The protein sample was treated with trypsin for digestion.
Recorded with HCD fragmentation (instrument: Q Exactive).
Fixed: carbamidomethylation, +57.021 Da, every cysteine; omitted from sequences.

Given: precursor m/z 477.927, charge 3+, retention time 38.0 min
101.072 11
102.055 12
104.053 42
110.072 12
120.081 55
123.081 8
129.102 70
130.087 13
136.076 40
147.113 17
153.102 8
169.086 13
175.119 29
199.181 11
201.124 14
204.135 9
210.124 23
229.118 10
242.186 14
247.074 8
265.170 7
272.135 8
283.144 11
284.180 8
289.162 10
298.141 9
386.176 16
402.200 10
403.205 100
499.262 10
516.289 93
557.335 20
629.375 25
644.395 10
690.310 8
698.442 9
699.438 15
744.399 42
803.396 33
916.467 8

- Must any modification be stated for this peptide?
  The answer is no.

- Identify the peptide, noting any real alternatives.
  1. LKESVMDLLNNR - 98%

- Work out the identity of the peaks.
  immonium E 102.06
immonium M 104.05
y1 175.12
internal DL-CO 201.12
internal DL 229.12
b2 242.19
internal MD 247.07
y2-NH3 272.14
y2 289.16
y3-NH3 386.18
b7 2+ 402.20
y3 403.21
y4-NH3 499.26
y4 516.29
b5 557.34
y5 629.38
y6 744.40
b7 803.40

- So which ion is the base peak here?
  Ion y3 is the peak at m/z 403.205: the last 3 residues (NNR), charge 1+.